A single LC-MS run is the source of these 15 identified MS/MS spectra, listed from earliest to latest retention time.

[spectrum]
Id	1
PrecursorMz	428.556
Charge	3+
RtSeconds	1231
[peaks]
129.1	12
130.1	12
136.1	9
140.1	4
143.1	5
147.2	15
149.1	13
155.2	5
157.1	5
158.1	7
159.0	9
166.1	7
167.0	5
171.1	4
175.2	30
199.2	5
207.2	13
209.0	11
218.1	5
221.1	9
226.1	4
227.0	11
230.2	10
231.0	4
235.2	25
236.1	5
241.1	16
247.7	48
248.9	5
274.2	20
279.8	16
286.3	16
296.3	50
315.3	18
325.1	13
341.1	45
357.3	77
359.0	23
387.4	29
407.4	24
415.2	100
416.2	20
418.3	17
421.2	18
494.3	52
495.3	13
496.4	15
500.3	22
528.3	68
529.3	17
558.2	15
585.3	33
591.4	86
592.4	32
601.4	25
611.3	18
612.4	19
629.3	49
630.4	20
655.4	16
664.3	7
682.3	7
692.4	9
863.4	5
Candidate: REELTPHM(ox)VR
Probability correct: 99%
Backbone bonds with an ion: 8 of 9
What each peak is: 175.2 y1 +R | 274.2 y2 +V | 421.2 y3 +M(ox) | 558.2 y4 +H | 279.8 y4^2 | 655.4 y5 +P | 286.3 b2 +RE | 415.2 b3 +E | 528.3 b4 +L | 629.3 b5 +T | 315.3 b5^2 | 863.4 b7 +PH | 157.1 y1-H2O | 158.1 y1-NH3 | 611.3 b5-H2O | 129.1 a1 | 416.2 b3+i | 529.3 b4+i | 630.4 b5+i

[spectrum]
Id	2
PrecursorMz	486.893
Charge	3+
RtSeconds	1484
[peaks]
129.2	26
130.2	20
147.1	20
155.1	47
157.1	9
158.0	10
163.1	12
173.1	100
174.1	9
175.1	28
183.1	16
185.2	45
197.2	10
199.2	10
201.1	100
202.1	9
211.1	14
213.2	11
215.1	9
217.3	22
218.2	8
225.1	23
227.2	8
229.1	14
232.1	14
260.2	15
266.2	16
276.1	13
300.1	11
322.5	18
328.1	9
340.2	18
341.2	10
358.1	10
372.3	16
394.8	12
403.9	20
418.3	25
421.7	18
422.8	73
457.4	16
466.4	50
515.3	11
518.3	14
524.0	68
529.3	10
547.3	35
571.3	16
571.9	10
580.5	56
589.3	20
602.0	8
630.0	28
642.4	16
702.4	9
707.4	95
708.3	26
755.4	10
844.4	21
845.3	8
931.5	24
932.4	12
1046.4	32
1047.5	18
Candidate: AEVLDSHC(cam)ESVGR
Probability correct: 99%
Backbone bonds with an ion: 10 of 12
What each peak is: 175.1 y1 +R | 232.1 y2 +G | 418.3 y4 +SV | 547.3 y5 +E | 707.4 y6 +C(cam) | 844.4 y7 +H | 422.8 y7^2 | 931.5 y8 +S | 466.4 y8^2 | 1046.4 y9 +D | 524.0 y9^2 | 580.5 y10^2 +L | 630.0 y11^2 +V | 201.1 b2 +AE | 157.1 y1-H2O | 529.3 y5-H2O | 183.1 b2-H2O | 173.1 a2 | 708.3 y6+i | 845.3 y7+i | 932.4 y8+i | 1047.5 y9+i

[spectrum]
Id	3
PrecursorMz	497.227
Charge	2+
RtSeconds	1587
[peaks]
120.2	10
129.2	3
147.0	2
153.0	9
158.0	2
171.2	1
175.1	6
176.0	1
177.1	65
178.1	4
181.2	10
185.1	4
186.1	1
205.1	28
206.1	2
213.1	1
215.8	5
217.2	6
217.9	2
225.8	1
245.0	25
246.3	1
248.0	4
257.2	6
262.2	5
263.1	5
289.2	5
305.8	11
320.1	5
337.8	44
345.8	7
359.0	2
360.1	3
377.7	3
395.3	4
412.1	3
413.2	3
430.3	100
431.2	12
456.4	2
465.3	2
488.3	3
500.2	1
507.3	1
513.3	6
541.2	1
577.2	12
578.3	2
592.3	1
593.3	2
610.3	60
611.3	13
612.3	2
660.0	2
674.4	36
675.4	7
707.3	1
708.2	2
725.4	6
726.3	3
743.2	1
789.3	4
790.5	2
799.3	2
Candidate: GFDPM(ox)PASR
Probability correct: 99%
Backbone bonds with an ion: 6 of 8
What each peak is: 175.1 y1 +R | 262.2 y2 +S | 430.3 y4 +PA | 215.8 y4^2 | 577.2 y5 +M(ox) | 289.2 y5^2 | 674.4 y6 +P | 337.8 y6^2 | 789.3 y7 +D | 395.3 y7^2 | 205.1 b2 +GF | 320.1 b3 +D | 245.0 y2-NH3 | 412.1 y4-H2O | 413.2 y4-NH3 | 177.1 a2 | 488.3 precursor-H2O^2 | 120.2 imm F | 431.2 y4+i | 578.3 y5+i | 675.4 y6+i | 790.5 y7+i

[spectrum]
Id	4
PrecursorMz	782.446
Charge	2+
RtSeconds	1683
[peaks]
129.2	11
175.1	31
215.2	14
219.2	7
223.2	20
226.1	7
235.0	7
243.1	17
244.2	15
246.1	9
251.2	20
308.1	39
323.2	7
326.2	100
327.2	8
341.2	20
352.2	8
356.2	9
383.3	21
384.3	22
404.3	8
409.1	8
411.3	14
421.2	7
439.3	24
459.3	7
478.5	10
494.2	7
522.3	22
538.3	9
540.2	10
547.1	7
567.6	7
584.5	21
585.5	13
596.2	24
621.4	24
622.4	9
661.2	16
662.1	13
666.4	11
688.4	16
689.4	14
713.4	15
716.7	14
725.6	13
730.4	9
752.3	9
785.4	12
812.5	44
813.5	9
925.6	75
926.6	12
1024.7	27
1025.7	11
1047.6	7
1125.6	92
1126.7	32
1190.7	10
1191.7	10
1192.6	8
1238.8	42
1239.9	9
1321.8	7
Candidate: TSHITVIVESRPPK
Probability correct: 99%
Backbone bonds with an ion: 10 of 13
What each peak is: 244.2 y2 +PK | 341.2 y3 +P | 584.5 y5 +SR | 713.4 y6 +E | 812.5 y7 +V | 925.6 y8 +I | 1024.7 y9 +V | 1125.6 y10 +T | 1238.8 y11 +I | 688.4 y12^2 +H | 326.2 b3 +TSH | 439.3 b4 +I | 540.2 b5 +T | 129.2 y1-H2O | 226.1 y2-H2O | 323.2 y3-H2O | 308.1 b3-H2O | 421.2 b4-H2O | 522.3 b5-H2O | 621.4 b6-H2O | 411.3 a4 | 622.4 b6-H2O+i | 813.5 y7+i | 926.6 y8+i | 1025.7 y9+i | 1126.7 y10+i | 1239.9 y11+i

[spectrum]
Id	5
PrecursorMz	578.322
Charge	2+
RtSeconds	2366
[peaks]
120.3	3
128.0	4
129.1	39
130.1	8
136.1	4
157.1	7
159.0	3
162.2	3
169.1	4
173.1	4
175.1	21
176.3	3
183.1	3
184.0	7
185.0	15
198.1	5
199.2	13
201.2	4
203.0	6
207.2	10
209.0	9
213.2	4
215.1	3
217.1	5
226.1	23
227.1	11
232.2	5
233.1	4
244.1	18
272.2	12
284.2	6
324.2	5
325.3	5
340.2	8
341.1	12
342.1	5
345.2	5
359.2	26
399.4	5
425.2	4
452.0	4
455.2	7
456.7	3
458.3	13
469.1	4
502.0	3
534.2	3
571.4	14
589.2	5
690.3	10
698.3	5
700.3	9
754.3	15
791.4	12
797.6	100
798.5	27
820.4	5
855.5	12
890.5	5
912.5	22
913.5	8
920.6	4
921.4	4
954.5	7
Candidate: DKDPELIIGR
Probability correct: 99%
Backbone bonds with an ion: 8 of 9
What each peak is: 175.1 y1 +R | 232.2 y2 +G | 345.2 y3 +I | 458.3 y4 +I | 571.4 y5 +L | 700.3 y6 +E | 797.6 y7 +P | 399.4 y7^2 | 912.5 y8 +D | 456.7 y8^2 | 244.1 b2 +DK | 359.2 b3 +D | 698.3 b6 +PEL | 157.1 y1-H2O | 215.1 y2-NH3 | 226.1 b2-H2O | 341.1 b3-H2O | 798.5 y7+i | 913.5 y8+i

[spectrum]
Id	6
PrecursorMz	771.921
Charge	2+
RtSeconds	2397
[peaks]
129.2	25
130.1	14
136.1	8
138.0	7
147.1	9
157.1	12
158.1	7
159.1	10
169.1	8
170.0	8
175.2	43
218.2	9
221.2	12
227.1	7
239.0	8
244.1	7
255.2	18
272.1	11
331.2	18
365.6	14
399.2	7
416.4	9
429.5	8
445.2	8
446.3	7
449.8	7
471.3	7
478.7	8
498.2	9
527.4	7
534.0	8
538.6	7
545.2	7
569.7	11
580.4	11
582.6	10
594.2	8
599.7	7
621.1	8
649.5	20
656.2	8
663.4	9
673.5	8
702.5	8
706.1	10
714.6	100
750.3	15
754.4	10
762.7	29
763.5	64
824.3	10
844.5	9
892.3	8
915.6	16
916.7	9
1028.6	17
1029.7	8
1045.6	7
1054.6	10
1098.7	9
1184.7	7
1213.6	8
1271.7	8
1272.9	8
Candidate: DRSGVLAAAGTVNGVR
Probability correct: 99%
Backbone bonds with an ion: 8 of 15
What each peak is: 175.2 y1 +R | 445.2 y4 +NGV | 702.5 y7 +GTV | 844.5 y9 +AA | 915.6 y10 +A | 1028.6 y11 +L | 1271.7 y14 +SGV | 714.6 y15^2 +R | 272.1 b2 +DR | 1098.7 b12 | 157.1 y1-H2O | 527.4 y5-NH3 | 255.2 b2-NH3 | 399.2 b4-NH3 | 498.2 b5-NH3 | 244.1 a2 | 331.2 y3 or a3 | 916.7 y10+i | 1029.7 y11+i | 1272.9 y14+i

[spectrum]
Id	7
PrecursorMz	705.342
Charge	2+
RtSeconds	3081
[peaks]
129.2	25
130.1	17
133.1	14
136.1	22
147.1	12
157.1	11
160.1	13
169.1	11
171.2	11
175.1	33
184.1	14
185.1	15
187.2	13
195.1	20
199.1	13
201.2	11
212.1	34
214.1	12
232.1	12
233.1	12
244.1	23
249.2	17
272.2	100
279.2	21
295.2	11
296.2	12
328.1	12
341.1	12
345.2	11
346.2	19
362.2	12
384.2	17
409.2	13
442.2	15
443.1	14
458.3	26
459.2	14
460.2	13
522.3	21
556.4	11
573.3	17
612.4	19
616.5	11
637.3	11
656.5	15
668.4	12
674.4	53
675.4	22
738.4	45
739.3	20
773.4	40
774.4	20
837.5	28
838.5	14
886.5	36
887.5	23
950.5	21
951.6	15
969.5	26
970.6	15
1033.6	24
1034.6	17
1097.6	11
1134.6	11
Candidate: NPTM(ox)LVTDISM(ox)R
Probability correct: 99%
Backbone bonds with an ion: 9 of 11
What each peak is: 175.1 y1 +R | 409.2 y3 +SM(ox) | 522.3 y4 +I | 637.3 y5 +D | 738.4 y6 +T | 837.5 y7 +V | 950.5 y8 +L | 1097.6 y9 +M(ox) | 212.1 b2 +NP | 460.2 b4 +TM(ox) | 573.3 b5 +L | 773.4 b7 +VT | 157.1 y1-H2O | 195.1 b2-NH3 | 295.2 b3-H2O | 296.2 b3-NH3 | 442.2 b4-H2O | 556.4 b5-NH3 | 184.1 a2 | 739.3 y6+i | 774.4 b7+i | 838.5 y7+i | 951.6 y8+i

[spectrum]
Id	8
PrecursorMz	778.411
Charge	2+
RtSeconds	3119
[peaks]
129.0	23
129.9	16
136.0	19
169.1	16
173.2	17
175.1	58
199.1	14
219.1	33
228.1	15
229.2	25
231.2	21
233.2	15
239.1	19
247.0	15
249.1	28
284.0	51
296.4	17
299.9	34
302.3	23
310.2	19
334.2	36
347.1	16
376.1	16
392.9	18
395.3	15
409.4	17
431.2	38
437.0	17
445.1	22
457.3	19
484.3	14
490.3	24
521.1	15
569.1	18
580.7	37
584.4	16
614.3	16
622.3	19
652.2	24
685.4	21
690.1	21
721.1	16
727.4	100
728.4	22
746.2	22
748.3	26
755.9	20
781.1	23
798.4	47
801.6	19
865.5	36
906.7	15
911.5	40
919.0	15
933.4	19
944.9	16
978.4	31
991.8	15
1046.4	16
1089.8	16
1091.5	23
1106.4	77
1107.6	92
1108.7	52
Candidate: EATM(ox)PVLAPGSTPLR
Probability correct: 90%
Backbone bonds with an ion: 5 of 14
What each peak is: 175.1 y1 +R | 727.4 y7 | 798.4 y8 +A | 911.5 y9 +L | 1107.6 y11 +PV | 284.0 b3-H2O | 431.2 b4-H2O | 173.2 a2 | 728.4 y7+i | 1108.7 y11+i

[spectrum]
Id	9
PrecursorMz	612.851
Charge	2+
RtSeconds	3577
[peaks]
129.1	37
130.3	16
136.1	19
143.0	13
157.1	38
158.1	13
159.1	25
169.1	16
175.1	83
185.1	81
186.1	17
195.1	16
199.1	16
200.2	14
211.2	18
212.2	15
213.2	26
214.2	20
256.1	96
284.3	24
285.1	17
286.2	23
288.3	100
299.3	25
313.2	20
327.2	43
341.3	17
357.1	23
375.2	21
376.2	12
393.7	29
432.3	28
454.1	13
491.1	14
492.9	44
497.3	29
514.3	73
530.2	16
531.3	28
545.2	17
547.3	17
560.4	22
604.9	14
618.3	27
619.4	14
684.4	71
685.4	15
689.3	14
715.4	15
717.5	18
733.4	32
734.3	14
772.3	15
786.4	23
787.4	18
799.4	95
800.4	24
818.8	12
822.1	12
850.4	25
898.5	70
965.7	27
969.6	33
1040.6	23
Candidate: LAAAVDAVPELR
Probability correct: 99%
Backbone bonds with an ion: 8 of 11
What each peak is: 175.1 y1 +R | 288.3 y2 +L | 514.3 y4 +PE | 684.4 y6 +AV | 799.4 y7 +D | 898.5 y8 +V | 969.6 y9 +A | 1040.6 y10 +A | 185.1 b2 +LA | 256.1 b3 +A | 327.2 b4 +A | 497.3 y4-NH3 | 299.3 a4 | 157.1 a2 or y1-H2O | 685.4 y6+i | 800.4 y7+i

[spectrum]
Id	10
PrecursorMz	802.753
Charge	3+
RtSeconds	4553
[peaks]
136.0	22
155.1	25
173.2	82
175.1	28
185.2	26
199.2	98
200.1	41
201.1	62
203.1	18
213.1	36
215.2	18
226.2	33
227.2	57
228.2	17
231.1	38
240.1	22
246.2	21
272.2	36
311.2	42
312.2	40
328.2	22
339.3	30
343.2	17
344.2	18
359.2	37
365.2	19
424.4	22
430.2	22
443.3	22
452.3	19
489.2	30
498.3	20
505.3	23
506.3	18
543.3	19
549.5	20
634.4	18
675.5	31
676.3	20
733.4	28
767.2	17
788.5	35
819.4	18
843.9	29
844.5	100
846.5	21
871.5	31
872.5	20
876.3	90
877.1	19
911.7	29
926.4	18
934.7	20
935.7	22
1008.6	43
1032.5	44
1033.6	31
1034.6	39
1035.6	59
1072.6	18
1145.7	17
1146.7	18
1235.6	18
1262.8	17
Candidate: LITEQAPGAILNLHM(ox)IADNEAR
Probability correct: 99%
Backbone bonds with an ion: 10 of 21
What each peak is: 175.1 y1 +R | 246.2 y2 +A | 489.2 y4 +NE | 675.5 y6 +AD | 788.5 y7 +I | 1072.6 y9 +HM(ox) | 876.3 y16^2 | 911.7 y17^2 +A | 227.2 b2 +LI | 328.2 b3 +T | 199.2 a2

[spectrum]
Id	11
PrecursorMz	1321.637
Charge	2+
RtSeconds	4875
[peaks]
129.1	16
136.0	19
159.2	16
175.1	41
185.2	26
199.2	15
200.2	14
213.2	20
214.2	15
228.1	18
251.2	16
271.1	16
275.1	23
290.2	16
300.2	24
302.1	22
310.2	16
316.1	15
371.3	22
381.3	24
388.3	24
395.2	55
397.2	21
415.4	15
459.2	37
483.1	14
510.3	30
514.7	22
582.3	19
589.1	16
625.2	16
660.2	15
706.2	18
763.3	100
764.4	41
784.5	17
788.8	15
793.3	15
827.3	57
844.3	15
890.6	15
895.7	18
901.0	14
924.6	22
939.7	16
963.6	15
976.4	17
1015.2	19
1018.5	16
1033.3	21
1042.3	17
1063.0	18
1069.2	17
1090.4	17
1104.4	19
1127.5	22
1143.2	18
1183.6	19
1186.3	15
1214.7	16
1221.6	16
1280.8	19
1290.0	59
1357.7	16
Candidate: IVSVDLHTDQIQGFFDGPVDHM(ox)R
Probability correct: 90%
Backbone bonds with an ion: 6 of 22
What each peak is: 175.1 y1 +R | 459.2 y3 +HM(ox) | 827.3 y7 | 213.2 b2 +IV | 300.2 b3 +S | 1221.6 b11 | 381.3 b4-H2O | 185.2 a2 | 371.3 a4

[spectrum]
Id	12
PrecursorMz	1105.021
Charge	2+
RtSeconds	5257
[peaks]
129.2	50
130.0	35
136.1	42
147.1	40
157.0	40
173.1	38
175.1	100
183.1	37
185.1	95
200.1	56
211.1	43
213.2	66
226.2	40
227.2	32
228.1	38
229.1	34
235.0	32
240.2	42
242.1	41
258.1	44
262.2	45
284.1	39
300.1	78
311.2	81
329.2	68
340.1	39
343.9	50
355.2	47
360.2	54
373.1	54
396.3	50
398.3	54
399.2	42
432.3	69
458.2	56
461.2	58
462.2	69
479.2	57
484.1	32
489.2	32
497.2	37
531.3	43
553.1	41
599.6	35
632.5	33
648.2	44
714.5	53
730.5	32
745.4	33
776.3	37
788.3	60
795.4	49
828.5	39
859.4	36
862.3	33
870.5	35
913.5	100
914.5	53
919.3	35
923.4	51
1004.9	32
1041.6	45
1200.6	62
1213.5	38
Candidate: GVTAVSVNFGPWAAGM(ox)ADAESR
Probability correct: 90%
Backbone bonds with an ion: 9 of 21
What each peak is: 175.1 y1 +R | 262.2 y2 +S | 462.2 y4 +AE | 648.2 y6 +AD | 795.4 y7 +M(ox) | 923.4 y9 +AG | 157.0 b2 +GV | 258.1 b3 +T | 329.2 b4 +A | 240.2 b3-H2O | 311.2 b4-H2O | 129.2 a2

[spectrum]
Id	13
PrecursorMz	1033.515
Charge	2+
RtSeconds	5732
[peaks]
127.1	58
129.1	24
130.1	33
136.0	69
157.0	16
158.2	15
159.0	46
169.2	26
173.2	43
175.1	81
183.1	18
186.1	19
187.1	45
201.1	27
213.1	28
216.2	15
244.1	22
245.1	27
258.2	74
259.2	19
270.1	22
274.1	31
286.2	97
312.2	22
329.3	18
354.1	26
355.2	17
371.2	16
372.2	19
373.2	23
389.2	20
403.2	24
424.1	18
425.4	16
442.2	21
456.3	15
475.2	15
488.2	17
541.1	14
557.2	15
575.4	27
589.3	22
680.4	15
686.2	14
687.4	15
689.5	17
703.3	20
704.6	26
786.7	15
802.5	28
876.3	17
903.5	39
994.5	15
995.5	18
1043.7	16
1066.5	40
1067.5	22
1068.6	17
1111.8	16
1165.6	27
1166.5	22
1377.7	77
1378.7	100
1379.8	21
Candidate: (ac)-MADSKPKTFVQSTDDVVR
Probability correct: 90%
Could also be: VWSSLDPDVYTVQSVVDR selected as M+1, 5%
The fragments do not clearly separate these candidates.
Backbone bonds with an ion: 7 of 17
What each peak is under the best match: 175.1 y1 +R | 274.1 y2 +V | 373.2 y3 +V | 488.2 y4 +D | 1165.6 y10 | 245.1 b2 +(ac)-MA | 575.4 b5 +DSK | 157.0 y1-H2O | 687.4 y6-NH3 | 1377.7 y12-NH3 | 557.2 b5-H2O | 1166.5 y10+i

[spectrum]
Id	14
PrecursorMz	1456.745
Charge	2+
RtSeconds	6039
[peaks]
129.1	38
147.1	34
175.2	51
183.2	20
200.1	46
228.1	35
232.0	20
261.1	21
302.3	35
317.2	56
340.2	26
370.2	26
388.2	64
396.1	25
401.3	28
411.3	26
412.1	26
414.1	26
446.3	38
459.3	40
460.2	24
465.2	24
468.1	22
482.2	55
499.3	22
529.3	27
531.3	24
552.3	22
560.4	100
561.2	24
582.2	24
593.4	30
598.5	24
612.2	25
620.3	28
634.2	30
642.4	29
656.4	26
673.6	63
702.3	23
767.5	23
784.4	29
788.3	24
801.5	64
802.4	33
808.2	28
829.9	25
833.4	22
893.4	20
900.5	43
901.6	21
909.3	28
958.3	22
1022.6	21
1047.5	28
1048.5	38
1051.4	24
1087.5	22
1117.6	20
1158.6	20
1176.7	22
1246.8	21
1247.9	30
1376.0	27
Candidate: AAM(ox)GYTGSATIEQLQQAQFVQITAAGLK
Probability correct: 90%
Backbone bonds with an ion: 10 of 27
What each peak is: 147.1 y1 +K | 317.2 y3 +GL | 388.2 y4 +A | 459.3 y5 +A | 560.4 y6 +T | 673.6 y7 +I | 801.5 y8 +Q | 900.5 y9 +V | 1047.5 y10 +F | 1246.8 y12 +AQ | 129.1 y1-H2O | 370.2 y4-H2O | 656.4 y7-NH3 | 784.4 y8-NH3 | 1158.6 y11-NH3 | 593.4 b6-H2O | 909.3 b10-H2O | 1022.6 b11-H2O | 482.2 a5 | 561.2 y6+i | 802.4 y8+i | 901.6 y9+i

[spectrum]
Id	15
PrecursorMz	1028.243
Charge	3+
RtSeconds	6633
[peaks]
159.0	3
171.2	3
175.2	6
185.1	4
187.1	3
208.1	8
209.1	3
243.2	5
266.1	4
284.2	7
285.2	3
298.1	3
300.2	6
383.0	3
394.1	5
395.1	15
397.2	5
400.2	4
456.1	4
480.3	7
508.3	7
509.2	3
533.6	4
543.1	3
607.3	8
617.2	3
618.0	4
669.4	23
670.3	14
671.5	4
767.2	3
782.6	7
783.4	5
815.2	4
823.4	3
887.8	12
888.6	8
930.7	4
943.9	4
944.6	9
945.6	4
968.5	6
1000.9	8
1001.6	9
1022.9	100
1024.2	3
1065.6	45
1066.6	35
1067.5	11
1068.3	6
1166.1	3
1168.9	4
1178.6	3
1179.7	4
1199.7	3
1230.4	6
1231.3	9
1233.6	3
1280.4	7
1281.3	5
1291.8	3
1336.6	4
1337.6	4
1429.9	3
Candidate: QPADLVEEVLRLEGLEIIPSVLPTAPAGR
Probability correct: 90%
Backbone bonds with an ion: 8 of 28
What each peak is: 175.2 y1 +R | 400.2 y4 +PAG | 669.4 y7 +PTA | 782.6 y8 +L | 968.5 y10 +SV | 1065.6 y11 +P | 1291.8 y13 +II | 1230.4 y23^2 | 208.1 b2-H2O | 394.1 b4-H2O | 395.1 b4-NH3 | 508.3 b5-NH3 | 607.3 b6-NH3 | 1233.6 b11-NH3 | 887.8 b16-H2O^2 | 1066.6 y11+i

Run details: Organism(s): Mycolicibacterium smegmatis. Whole-cell proteomics of Mycobacterium smegmatis wild type and a nagA deletion mutant grown in 7H9 medium to mid-exponential phase. The study asks how loss of the GlcNAc-6-P deacetylase NagA changes cell wall related protein abundance. Recorded for this sample: material: whole cells; medium: Middlebrook 7H9; time: mid-exponential phase (OD600 0.8); genotype: nagA deletion mutant. Enzyme: trypsin. Data were collected on Orbitrap Fusion. Low-resolution MS/MS; allow 0.5 m/z on fragment masses.